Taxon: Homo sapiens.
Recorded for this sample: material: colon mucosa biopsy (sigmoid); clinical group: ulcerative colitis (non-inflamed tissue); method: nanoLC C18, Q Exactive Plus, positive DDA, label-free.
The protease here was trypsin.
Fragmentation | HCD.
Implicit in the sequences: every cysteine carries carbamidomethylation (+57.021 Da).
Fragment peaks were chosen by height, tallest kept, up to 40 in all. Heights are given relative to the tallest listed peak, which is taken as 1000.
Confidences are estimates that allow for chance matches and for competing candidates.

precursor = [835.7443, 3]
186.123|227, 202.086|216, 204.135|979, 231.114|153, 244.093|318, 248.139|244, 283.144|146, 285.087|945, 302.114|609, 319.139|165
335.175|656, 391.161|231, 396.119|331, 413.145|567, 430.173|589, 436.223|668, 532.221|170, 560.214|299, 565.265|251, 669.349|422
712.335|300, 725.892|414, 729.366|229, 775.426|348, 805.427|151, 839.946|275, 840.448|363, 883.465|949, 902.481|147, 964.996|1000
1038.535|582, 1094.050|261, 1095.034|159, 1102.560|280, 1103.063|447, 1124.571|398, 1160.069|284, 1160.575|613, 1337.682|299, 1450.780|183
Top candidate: WDQFYSEVLGRPTTLFETMGK, probability 0.99
Modified residues: none
Molecular formula: C115H169N27O34S
Precursor error: +2.6 ppm
Explained intensity: 81%
Bonds covered: 15 of 20
Measured neutral mass: 2504.211 Da
Explained peaks: y(2)-H2O at 186.123, y(2) at 204.135, internal-DQ at 244.093, b(2) at 302.114, y(3) at 335.175, internal-DQF at 391.161, b(3)-NH3 at 413.145, b(3) at 430.173, y(4) at 436.223, b(4)-NH3 at 560.214, y(5) at 565.265, y(12)++ at 669.349, y(6) at 712.335, y(13)++ at 725.892, y(14)++ at 775.426, y(15)++ at 839.946, y(15)++ iso1 at 840.448, y(16)++ at 883.465, y(17)++ at 964.996, y(18)++ at 1038.535, y(19)-NH3++ at 1094.050, y(19)++ at 1102.560, y(19)++ iso1 at 1103.063, y(10) at 1124.571, y(20)++ at 1160.069, y(20)++ iso1 at 1160.575, y(12) at 1337.682, y(13) at 1450.780